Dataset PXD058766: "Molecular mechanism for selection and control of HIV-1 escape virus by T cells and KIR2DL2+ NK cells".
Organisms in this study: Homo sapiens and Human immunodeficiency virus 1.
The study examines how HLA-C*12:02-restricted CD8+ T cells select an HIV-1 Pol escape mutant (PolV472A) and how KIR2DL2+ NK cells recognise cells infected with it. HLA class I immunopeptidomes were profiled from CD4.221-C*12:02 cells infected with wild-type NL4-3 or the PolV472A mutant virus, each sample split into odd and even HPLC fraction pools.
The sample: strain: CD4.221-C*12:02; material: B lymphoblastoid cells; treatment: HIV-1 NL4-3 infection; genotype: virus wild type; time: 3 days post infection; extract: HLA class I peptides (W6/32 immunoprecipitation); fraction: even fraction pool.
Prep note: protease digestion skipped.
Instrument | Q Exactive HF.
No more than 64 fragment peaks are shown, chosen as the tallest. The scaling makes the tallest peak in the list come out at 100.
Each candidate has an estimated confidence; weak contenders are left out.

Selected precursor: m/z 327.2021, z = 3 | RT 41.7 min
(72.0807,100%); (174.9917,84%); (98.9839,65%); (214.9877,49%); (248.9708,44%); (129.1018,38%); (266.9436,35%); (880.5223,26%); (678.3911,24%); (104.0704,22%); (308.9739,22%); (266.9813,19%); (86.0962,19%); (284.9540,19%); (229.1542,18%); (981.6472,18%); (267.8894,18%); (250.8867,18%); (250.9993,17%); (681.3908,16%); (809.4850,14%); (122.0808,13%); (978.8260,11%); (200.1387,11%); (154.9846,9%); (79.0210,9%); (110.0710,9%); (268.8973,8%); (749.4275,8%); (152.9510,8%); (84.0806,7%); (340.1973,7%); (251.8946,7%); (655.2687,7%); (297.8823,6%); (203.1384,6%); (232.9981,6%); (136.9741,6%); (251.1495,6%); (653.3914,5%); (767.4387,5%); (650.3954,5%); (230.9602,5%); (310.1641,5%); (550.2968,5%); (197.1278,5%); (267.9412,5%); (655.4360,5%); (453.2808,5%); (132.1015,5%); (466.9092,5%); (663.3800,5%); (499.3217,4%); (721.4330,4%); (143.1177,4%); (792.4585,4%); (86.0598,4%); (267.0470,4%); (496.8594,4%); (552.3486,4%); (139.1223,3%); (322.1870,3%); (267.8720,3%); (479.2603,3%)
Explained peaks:
- 72.0807: imm. V
- 84.0806: imm. K-NH3
- 86.0962: imm. L/I
- 110.0710: imm. H
- 132.1015: y1
- 143.1177: a2
- 203.1384: y2
- 322.1870: y3-H2O
- 340.1973: y3
- 453.2808: y4
- 479.2603: internal-EVLH
- 552.3486: y5
- 663.3800: y6-H2O
- 681.3908: y6
- 792.4585: y7-NH3
- 809.4850: y7
- 880.5223: y8
Best match: VAKEVLHAL
How sure: 0.99
Elemental formula: C45H78N12O12; Error: -1.8 ppm; Share of listed intensity explained: 25%; Cleavages seen: 8 of 8; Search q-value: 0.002; From protein: m-AAA protease-interacting protein 1, mitochondrial (MAIP1, Q8WWC4); Taxon: Homo sapiens; Neutral mass: 978.584 Da; Order taken from the database: none